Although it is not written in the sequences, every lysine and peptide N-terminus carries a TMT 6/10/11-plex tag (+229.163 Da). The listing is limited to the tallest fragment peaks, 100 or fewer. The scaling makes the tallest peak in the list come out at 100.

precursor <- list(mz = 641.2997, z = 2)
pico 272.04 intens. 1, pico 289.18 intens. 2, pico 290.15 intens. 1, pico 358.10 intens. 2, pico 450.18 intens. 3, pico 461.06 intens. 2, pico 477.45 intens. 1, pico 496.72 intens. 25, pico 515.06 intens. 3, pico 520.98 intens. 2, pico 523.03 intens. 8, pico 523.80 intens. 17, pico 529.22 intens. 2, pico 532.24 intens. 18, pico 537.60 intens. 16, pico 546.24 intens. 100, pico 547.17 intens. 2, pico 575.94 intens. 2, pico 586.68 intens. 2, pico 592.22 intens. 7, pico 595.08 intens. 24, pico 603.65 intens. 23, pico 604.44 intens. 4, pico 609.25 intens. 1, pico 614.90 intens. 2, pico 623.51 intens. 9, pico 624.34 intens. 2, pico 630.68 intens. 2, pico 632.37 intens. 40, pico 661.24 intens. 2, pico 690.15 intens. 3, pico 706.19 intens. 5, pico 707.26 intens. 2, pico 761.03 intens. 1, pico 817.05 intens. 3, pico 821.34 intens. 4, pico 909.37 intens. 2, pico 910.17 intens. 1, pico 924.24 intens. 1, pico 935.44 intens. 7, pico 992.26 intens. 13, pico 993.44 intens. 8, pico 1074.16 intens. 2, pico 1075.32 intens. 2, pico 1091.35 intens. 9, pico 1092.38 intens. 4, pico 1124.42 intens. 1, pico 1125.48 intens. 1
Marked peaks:
520.98,b(2)
592.22,b(3)
632.37,precursor-H2O(2+)
690.15,y(7)
706.19,b(4)
707.26,b(4) iso1
821.34,b(5)
935.44,b(6)
992.26,b(7)
993.44,b(7) iso1
1091.35,b(8)
1092.38,b(8) iso1
ID: QYANDNGVDG
Estimated confidence: firm
Modifications: only the fixed ones; Calculated mass: 1280.5836 Da; Mass error: +1.0 ppm; Matched intensity: 26%; Backbone bonds with an ion: 7 of 9; Organism: Streptococcus sp.; Cleavage: one end was not made by the enzyme

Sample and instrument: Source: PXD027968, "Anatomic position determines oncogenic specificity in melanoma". Species sampled: Homo sapiens. Sample conditions: strain: WM3918; material: melanoma cells; genotype: CRKL overexpression; extract: anti-V5 immunoprecipitation; multiplexed groups: V5-tagged CRKL bait (6 replicates) and untagged CRKL control (5 replicates). Enzyme: trypsin. MS2 spectra: CID, acquired on Orbitrap Fusion Lumos. Low-resolution MS/MS; allow 0.5 m/z on fragment masses.